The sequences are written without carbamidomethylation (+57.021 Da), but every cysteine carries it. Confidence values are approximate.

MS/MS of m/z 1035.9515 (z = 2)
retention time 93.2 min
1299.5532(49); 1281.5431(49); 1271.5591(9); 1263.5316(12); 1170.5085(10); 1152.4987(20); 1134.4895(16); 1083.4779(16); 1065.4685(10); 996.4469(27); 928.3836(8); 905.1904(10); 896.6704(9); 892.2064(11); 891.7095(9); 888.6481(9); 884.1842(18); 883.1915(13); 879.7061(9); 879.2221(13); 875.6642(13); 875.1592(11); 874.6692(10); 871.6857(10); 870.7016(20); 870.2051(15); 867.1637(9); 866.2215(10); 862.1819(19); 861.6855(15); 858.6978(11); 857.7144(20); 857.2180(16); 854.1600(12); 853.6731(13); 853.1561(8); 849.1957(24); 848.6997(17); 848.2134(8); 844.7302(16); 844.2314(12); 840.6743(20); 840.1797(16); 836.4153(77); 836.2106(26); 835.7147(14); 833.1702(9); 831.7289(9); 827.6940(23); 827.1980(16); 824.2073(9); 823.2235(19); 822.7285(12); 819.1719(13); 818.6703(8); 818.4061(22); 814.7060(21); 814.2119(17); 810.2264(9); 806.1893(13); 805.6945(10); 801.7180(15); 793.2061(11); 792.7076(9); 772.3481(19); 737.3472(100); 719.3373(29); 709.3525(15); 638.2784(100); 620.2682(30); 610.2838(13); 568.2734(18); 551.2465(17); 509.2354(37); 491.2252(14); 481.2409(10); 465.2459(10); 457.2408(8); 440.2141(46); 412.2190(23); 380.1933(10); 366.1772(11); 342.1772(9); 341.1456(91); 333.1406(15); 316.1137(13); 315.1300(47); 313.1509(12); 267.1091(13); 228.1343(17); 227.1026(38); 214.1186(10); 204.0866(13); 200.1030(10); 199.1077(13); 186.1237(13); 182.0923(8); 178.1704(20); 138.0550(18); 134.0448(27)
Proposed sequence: EEIHEVVCSSEPENVQAD
Posterior probability: 99%
Mods: only the fixed ones
Molecular formula: C84H131N23O36S
Monoisotopic mass: 2069.8848 Da
Bonds covered: 10 of 17
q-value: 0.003
Observed mass: 2069.888 Da
Specificity: one end was not made by the enzyme
Residues whose order the peaks leave open: E1-H4, P12-V15, Q16-A17
Explained peaks:
y1 134.0448
y3-H2O 315.1300
y3-NH3 316.1137
y3 333.1406
internal-PEN 341.1456
internal-NVQ 342.1772
internal-HEV 366.1772
internal-EIH 380.1933
internal-PENV 440.2141
internal-HEVV 465.2459
a4 481.2409
b4-H2O 491.2252
b4 509.2354
internal-PENVQ 568.2734
a5 610.2838
b5-H2O 620.2682
b5 638.2784
a6 709.3525
b6-H2O 719.3373
b6 737.3472
y7 772.3481
b7-H2O 818.4061
b7 836.4153
b8 996.4469
b9-H2O 1065.4685
b9 1083.4779
b10-H2O 1152.4987
b10 1170.5085
a11 1271.5591
b11-H2O 1281.5431
b11 1299.5532

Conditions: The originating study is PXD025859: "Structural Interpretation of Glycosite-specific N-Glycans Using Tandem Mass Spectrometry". The sample: organism: Mus musculus; material: brain; treatment: untreated; extract: C18 desalting, MAX then HILIC glycopeptide enrichment. Digestion protease: trypsin. Acquisition: HCD on Orbitrap Fusion Lumos.